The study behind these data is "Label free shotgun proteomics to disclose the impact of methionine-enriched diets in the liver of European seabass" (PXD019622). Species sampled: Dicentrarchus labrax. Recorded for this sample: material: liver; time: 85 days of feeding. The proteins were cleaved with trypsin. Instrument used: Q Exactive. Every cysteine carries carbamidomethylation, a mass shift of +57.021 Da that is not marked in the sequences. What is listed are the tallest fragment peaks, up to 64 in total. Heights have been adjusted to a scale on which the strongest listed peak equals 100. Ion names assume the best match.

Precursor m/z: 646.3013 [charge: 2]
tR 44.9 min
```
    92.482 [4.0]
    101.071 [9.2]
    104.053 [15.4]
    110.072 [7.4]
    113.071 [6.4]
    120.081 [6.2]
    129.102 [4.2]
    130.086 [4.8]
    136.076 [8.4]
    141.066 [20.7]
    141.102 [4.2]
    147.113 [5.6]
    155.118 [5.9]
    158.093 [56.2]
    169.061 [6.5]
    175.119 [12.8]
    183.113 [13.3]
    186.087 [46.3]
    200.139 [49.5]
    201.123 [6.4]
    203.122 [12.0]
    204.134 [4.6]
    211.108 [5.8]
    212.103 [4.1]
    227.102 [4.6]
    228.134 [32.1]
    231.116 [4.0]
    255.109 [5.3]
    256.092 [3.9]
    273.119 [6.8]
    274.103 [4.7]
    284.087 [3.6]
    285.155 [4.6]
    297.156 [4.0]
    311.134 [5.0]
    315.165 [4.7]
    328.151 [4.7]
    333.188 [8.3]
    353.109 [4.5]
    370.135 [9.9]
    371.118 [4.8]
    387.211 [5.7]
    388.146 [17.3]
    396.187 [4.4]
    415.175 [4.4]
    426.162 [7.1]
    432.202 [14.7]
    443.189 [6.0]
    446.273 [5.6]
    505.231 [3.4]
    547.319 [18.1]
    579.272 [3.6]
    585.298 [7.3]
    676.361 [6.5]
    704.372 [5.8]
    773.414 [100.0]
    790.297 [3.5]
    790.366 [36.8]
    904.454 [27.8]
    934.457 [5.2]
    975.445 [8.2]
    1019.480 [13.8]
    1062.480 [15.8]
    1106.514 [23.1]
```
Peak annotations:
Imm-M	104.053
a2+	158.093
b2-NH3+	169.061
y1+	175.119
b2+	186.087
int(PE)	227.102
b3-H2O+	255.109
b3-NH3+	256.092
b3+	273.119
int(ASD)	274.103
int(PET)	328.151
y3+	333.188
b4-H2O+	370.135
b4-NH3+	371.118
y7++	387.211
b4+	388.146
y4+	446.273
y5+	547.319
y6+	676.361
y7+	773.414
y8+	904.454
y9+	1019.480
y10+	1106.514
Likeliest peptide: NASDMPETITGR - 99%
Elemental formula: C51H86N16O21S; Mass error: +0.5 ppm; Bonds covered: 9 of 11; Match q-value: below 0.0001; Organism: Dicentrarchus labrax; Order not fixed by the main ion series: N1-A2, T10-G11